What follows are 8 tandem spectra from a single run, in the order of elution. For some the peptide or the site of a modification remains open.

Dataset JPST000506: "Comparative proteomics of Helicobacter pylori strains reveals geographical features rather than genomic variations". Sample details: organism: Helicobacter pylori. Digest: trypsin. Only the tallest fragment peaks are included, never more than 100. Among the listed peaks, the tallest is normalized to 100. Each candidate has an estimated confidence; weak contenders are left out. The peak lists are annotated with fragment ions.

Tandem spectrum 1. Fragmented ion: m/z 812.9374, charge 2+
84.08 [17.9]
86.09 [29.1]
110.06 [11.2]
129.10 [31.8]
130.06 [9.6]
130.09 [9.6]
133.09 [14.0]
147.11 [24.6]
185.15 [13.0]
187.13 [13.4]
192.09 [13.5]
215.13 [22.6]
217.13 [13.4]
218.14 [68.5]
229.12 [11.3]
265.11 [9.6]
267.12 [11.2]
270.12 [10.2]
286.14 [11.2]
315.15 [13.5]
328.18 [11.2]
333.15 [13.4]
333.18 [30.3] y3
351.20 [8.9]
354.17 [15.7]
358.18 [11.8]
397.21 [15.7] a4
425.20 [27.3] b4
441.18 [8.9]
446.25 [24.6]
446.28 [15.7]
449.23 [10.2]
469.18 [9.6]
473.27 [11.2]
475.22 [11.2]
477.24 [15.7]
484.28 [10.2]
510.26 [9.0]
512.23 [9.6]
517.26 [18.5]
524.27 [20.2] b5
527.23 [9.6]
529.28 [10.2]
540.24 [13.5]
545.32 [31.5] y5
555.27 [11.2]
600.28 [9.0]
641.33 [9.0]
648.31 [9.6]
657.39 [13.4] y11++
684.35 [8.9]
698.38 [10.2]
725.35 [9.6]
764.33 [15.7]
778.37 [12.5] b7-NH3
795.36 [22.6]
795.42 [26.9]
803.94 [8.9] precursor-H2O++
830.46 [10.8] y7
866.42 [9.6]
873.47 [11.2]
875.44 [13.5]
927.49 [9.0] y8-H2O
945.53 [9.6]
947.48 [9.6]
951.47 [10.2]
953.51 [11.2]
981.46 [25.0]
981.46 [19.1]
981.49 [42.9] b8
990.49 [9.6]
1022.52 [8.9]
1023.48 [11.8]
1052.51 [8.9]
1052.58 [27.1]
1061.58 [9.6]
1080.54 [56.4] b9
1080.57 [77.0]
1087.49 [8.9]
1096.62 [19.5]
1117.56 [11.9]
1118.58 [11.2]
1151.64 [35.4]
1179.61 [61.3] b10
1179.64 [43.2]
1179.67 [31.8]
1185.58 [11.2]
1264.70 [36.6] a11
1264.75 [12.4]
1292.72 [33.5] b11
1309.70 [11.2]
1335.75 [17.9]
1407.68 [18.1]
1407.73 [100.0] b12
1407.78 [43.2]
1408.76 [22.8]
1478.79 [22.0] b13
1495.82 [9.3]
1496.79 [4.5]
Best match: VN[Ammonia-loss]DIVRDWVVLDAK, 0.40 / something else, 0.60

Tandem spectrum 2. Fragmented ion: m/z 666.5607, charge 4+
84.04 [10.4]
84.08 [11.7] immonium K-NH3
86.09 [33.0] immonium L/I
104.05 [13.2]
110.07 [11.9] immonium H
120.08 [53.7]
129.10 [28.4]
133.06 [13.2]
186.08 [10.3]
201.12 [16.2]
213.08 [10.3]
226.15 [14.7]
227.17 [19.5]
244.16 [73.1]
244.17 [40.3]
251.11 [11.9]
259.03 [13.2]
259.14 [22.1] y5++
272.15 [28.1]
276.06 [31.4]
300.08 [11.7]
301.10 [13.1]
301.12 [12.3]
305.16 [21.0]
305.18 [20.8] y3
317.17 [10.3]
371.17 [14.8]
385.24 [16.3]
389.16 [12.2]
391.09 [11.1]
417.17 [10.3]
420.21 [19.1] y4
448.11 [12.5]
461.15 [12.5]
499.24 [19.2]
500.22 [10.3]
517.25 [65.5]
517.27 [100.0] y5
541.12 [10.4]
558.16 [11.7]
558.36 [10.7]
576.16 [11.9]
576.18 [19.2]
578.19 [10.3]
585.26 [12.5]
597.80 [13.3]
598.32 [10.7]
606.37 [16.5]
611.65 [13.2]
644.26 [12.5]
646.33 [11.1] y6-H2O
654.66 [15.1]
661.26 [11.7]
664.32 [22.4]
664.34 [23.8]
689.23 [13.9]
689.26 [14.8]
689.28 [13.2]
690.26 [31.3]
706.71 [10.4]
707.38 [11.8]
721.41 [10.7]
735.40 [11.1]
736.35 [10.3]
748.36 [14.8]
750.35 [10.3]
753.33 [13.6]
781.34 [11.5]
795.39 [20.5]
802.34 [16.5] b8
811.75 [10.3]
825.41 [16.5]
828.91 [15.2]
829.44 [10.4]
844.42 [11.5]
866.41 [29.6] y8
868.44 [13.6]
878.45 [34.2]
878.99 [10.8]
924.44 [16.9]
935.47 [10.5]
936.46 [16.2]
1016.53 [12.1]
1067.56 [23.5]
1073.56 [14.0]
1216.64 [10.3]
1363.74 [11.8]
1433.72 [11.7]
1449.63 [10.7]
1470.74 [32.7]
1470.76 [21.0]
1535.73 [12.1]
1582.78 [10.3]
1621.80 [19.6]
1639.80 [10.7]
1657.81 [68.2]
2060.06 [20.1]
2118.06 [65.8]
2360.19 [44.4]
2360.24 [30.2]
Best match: NDVMDGVASMIHEVGIEAMFPDGTK, 0.85 / something else, 0.15
Theoretical neutral mass: 2662.2077 Da
Mass error: +2.2 ppm
From protein: Urease subunit alpha (ureA, Q93NH9)
Protein positions: 68-92
Taxon: Helicobacter pylori

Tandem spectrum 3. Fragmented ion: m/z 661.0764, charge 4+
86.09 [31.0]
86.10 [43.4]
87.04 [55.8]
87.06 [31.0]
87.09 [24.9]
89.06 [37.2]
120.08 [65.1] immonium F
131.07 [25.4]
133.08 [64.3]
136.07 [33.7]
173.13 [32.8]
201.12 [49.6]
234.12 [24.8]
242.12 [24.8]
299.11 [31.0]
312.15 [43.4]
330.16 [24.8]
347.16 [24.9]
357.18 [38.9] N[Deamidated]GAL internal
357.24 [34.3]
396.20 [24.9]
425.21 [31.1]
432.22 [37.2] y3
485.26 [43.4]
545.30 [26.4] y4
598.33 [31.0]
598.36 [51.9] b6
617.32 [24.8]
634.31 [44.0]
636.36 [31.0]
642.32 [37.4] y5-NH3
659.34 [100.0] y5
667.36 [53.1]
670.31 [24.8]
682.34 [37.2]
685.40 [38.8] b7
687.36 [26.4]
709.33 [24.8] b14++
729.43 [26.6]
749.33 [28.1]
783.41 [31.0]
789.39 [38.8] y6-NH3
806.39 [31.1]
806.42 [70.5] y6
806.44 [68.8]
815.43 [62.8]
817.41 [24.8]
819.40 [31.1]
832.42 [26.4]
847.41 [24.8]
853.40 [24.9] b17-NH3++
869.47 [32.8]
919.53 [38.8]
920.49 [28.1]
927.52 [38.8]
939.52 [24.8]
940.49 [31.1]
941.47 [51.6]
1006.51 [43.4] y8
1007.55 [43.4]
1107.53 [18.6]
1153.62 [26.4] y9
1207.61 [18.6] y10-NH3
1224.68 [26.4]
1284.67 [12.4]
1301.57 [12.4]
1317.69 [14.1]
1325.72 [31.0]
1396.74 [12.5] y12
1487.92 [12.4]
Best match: KN[Deamidated]GALISMENGEATAFSLFNIQER, 0.80 / something else, 0.20

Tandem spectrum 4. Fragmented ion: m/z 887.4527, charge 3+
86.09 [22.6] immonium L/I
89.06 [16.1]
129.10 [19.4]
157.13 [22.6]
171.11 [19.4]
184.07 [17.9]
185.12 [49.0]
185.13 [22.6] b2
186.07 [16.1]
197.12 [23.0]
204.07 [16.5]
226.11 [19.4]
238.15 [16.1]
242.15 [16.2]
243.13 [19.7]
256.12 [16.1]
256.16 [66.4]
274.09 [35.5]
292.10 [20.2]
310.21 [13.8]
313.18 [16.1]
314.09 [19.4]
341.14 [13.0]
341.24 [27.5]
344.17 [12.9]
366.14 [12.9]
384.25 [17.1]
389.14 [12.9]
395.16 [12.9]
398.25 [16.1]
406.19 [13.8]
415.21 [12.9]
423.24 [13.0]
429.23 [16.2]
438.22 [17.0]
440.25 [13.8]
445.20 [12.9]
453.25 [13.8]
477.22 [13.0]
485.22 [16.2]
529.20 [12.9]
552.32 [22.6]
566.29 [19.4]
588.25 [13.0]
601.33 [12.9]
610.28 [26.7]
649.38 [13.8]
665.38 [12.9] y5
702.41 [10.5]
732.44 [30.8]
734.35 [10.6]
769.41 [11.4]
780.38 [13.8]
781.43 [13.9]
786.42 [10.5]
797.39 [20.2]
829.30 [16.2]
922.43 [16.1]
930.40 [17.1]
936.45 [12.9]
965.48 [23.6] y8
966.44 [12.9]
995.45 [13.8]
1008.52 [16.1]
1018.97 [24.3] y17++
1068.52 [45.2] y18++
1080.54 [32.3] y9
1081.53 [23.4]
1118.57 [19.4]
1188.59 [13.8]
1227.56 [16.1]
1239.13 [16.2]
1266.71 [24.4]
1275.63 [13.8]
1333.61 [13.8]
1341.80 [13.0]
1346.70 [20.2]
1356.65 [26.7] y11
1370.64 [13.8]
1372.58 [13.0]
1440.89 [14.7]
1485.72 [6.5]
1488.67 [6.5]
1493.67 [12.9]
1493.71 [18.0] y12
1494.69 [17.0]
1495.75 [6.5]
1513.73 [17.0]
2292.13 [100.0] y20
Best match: LAALGVVDSEIVHEFN[Deamidated]ANDLEYLK, 0.30 / LAALGVVDSEIVHEFNAN[Deamidated]DLEYLK, 0.25 / something else, 0.45
These differ only in where the modification sits.

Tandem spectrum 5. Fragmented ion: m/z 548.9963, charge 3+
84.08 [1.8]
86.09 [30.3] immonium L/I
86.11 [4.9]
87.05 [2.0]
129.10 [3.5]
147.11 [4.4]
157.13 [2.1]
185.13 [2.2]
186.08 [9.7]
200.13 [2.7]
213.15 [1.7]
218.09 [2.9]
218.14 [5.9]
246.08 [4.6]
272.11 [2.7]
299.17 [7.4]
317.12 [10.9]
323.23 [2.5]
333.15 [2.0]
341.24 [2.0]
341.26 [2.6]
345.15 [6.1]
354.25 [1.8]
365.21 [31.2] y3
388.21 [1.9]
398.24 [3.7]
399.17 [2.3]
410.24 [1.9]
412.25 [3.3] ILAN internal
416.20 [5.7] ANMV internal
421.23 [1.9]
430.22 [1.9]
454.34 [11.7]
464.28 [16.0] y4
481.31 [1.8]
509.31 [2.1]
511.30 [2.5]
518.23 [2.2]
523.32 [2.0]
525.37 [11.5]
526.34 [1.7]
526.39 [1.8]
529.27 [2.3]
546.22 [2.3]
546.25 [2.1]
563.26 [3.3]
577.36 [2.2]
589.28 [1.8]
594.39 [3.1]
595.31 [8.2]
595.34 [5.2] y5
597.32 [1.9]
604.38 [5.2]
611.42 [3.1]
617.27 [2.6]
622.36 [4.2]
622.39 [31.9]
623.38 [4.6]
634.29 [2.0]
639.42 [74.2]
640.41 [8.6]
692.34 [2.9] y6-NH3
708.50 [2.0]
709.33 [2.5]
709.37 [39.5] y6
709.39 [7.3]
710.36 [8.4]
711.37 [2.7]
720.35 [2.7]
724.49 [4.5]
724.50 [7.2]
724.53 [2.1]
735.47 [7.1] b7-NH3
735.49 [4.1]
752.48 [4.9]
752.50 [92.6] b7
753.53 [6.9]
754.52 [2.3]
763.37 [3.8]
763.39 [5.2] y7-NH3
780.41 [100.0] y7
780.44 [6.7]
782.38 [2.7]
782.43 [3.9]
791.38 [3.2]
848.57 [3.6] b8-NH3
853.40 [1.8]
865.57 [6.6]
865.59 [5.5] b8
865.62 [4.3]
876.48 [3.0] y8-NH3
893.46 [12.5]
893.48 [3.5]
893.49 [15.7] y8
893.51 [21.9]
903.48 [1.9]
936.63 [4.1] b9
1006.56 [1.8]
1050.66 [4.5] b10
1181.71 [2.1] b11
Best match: KLILANVLANMVFAK, 0.90
Theoretical neutral mass: 1643.9797 Da
Mass error: -7.6 ppm
From protein: Uncharacterized protein (B0X69_05470, A0A4Y4WVY6)
Protein positions: 39-53
Taxon: Helicobacter pylori

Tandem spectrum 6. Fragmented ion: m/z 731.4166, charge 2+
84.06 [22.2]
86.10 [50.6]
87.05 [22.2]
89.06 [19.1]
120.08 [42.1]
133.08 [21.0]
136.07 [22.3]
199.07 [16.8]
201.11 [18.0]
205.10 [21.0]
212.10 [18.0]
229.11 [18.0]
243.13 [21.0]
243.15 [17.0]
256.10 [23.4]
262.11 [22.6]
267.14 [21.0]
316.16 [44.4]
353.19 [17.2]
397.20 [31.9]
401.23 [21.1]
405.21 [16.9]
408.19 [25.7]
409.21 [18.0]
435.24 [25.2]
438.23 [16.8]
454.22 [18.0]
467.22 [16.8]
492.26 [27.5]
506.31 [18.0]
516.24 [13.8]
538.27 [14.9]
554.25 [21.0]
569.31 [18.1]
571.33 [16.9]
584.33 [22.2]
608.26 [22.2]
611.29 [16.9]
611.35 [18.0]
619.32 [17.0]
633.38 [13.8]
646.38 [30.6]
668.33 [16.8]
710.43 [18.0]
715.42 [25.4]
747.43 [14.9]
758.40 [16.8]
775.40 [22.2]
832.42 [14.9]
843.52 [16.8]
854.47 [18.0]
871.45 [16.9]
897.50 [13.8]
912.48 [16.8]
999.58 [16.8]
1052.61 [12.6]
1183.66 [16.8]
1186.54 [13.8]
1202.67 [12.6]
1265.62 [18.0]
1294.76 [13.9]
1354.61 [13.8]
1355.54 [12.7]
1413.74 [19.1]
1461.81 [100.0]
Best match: unknown

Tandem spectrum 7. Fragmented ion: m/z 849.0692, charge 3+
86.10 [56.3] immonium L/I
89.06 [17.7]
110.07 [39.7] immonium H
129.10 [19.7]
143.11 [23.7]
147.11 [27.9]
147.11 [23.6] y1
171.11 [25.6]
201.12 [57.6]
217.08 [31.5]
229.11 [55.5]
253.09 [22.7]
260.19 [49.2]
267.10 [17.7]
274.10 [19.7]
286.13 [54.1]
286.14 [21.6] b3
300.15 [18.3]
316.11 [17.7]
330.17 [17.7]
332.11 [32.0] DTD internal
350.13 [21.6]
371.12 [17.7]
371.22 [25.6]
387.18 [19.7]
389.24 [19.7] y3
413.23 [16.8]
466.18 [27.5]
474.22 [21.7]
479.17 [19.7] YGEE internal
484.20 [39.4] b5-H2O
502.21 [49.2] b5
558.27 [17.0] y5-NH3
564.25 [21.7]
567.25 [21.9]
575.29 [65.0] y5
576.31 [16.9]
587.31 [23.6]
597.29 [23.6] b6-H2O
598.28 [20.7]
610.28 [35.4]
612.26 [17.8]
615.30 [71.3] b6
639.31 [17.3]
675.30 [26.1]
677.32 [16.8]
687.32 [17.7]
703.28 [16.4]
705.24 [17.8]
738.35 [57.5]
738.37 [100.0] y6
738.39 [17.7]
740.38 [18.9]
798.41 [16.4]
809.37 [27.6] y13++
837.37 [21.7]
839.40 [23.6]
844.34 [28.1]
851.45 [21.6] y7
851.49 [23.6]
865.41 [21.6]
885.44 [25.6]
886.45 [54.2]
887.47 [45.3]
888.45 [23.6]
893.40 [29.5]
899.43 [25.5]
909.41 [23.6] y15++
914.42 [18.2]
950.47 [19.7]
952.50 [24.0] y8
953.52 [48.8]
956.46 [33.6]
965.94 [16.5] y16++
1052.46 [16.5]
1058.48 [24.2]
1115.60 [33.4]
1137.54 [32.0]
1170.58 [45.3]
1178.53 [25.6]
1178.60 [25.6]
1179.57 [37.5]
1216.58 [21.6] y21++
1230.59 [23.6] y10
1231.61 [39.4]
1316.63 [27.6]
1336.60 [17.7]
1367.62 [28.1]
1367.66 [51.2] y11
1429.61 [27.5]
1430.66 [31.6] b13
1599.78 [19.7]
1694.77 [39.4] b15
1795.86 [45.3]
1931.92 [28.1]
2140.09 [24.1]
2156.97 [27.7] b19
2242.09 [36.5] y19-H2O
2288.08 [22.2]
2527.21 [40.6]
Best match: LGDTDLIAEVEHDYTIYGEELK plus a sodium ion in place of a proton (+21.982 Da), site not determined, 0.90
From protein: Urease subunit beta (ureB, P69996)
Protein positions: 23-44
Taxon: Helicobacter pylori

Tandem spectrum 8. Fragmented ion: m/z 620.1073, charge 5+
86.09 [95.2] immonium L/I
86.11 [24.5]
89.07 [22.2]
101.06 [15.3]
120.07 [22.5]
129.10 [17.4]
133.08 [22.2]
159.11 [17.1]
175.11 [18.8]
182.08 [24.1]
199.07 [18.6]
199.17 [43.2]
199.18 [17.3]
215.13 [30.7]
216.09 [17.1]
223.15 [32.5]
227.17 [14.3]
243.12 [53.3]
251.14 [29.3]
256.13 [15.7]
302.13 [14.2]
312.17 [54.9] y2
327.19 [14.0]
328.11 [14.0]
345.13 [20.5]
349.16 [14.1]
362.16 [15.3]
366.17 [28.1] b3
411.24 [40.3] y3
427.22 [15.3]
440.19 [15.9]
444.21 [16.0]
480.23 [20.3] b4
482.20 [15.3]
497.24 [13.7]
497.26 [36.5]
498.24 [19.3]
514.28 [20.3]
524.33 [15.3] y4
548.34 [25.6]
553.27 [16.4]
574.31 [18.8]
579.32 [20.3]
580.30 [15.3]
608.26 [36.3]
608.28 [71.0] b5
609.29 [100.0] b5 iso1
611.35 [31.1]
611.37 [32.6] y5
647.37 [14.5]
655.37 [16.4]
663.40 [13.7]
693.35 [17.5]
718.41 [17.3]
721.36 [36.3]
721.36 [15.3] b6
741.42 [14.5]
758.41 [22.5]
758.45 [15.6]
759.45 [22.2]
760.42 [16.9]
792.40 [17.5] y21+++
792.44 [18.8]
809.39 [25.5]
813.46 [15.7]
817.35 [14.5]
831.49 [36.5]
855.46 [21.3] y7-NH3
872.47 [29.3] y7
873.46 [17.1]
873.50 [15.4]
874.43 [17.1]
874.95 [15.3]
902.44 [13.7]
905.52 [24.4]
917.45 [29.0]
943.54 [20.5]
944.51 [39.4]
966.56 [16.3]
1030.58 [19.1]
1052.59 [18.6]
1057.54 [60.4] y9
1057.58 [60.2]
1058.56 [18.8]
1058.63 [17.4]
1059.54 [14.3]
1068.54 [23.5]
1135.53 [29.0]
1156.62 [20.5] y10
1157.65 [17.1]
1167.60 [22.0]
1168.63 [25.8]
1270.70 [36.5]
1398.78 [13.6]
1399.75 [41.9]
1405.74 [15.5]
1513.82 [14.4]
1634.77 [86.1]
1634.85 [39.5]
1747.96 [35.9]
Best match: HIDNQISQESVDSMIEIVNANFSLVHR with an M+1 precursor, 0.40 / HIDNQISQESVDSMIEIVNAN[Deamidated]FSLVHR, 0.15 / something else, 0.45
The 1 Da shift has two readings: isotope or deamidation.